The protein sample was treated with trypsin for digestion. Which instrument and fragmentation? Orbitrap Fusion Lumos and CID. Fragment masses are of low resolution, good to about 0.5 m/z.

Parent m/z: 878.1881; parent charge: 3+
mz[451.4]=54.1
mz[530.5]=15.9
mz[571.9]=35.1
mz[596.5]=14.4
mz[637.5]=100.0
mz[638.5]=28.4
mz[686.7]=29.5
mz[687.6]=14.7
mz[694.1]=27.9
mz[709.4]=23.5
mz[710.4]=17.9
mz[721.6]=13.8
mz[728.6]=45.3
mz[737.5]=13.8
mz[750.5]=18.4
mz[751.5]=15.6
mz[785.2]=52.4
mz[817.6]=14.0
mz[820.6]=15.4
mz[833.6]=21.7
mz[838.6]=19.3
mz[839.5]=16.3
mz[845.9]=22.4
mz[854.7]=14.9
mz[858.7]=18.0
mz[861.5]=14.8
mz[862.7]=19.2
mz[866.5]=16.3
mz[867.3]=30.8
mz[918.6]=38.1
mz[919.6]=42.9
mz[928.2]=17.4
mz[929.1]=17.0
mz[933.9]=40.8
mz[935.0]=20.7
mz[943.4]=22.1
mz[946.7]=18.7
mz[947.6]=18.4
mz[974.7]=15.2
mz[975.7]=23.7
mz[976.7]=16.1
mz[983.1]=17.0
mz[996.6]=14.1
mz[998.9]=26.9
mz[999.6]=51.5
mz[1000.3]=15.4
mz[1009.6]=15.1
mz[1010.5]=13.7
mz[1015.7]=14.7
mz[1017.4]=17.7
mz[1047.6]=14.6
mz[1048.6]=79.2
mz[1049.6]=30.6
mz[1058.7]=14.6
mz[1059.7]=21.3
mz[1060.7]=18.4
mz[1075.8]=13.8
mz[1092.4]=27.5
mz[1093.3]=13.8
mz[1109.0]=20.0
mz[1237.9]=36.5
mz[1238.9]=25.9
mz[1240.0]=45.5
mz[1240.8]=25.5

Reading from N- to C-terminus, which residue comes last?
The residue is lysine (K).

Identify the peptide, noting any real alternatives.
(tmtpro)-LSSQLILLQAWTSHLWK(tmtpro)
P(correct): 0.95

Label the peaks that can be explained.
y1 at 451.4; y2 at 637.5; y2 M+1 at 638.5; b10 2+ at 686.7; y3 at 750.5; b5 at 833.6; b6 at 946.7; y5 at 974.7; b15 2+ at 998.9; b7 at 1059.7; y6 at 1075.8

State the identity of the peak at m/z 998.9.
The peak at m/z 998.9 is b15 2+: the first 15 residues (LSSQLILLQAWTSHL), charge 2+.

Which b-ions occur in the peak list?
b5, b6, b7, b10 and b15.